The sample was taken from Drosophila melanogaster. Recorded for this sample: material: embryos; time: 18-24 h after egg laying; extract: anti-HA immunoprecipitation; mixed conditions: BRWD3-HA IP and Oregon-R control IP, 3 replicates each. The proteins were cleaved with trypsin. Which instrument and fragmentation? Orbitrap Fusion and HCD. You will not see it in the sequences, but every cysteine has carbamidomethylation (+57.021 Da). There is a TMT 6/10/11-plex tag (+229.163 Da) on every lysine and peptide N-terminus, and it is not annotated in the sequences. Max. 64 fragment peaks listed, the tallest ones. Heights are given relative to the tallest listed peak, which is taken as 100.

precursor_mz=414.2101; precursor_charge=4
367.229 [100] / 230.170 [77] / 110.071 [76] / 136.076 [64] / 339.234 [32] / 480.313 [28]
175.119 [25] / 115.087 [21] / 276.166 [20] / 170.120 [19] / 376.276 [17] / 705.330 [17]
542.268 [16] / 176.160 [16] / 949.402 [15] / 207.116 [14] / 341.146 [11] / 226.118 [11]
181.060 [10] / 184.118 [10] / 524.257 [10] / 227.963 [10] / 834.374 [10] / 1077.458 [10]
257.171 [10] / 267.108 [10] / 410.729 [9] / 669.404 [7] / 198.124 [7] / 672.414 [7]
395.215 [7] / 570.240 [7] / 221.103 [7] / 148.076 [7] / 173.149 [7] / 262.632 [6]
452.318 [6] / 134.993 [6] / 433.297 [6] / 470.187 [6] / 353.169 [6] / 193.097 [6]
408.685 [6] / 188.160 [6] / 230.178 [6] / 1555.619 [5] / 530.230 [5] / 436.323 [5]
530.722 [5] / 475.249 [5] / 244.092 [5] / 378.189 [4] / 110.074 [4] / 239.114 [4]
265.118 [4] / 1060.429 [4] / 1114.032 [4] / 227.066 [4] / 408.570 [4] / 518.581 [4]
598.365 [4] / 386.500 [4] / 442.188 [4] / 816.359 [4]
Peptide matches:
#1 HLPQDEYEHTR	confident, 99%
Elemental formula: C69[13C]4H109N20[15N]O23
Matched intensity: 75%
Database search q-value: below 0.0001
Protein's organism: Drosophila melanogaster
Measured neutral mass: 1652.811 Da
Peak identities:
367.229 [100] [b1] / 230.170 [77] [tag ion] / 110.071 [76] [imm H] / 136.076 [64] [imm Y] / 339.234 [32] [a1] / 480.313 [28] [b2]
175.119 [25] [y1] / 115.087 [21] [none] / 276.166 [20] [y2] / 170.120 [19] [none] / 376.276 [17] [none] / 705.330 [17] [y5]
542.268 [16] [y4] / 176.160 [16] [none] / 949.402 [15] [y7] / 207.116 [14] [y3²⁺] / 341.146 [11] [int PQD] / 226.118 [11] [int PQ]
181.060 [10] [none] / 184.118 [10] [b1²⁺] / 524.257 [10] [y4-H2O] / 227.963 [10] [none] / 834.374 [10] [y6] / 1077.458 [10] [y8]
257.171 [10] [none] / 267.108 [10] [int EH] / 410.729 [9] [b5²⁺] / 669.404 [7] [none] / 198.124 [7] [int PQ-CO] / 672.414 [7] [none]
395.215 [7] [y3-H2O] / 570.240 [7] [none] / 221.103 [7] [int HT-H2O] / 148.076 [7] [none] / 173.149 [7] [none] / 262.632 [6] [y4-H2O²⁺]
452.318 [6] [a2] / 134.993 [6] [none] / 433.297 [6] [none] / 470.187 [6] [int PQDE] / 353.169 [6] [y5²⁺] / 193.097 [6] [none]
408.685 [6] [y6-H2O²⁺] / 188.160 [6] [none] / 230.178 [6] [none] / 1555.619 [5] [none] / 530.230 [5] [y8-H2O²⁺] / 436.323 [5] [none]
530.722 [5] [y8-NH3²⁺] / 475.249 [5] [b6²⁺] / 244.092 [5] [int QD] / 378.189 [4] [none] / 110.074 [4] [none] / 239.114 [4] [int HT]
265.118 [4] [none] / 1060.429 [4] [y8-NH3] / 1114.032 [4] [none] / 227.066 [4] [none] / 408.570 [4] [none] / 518.581 [4] [none]
598.365 [4] [none] / 386.500 [4] [none] / 442.188 [4] [none] / 816.359 [4] [y6-H2O]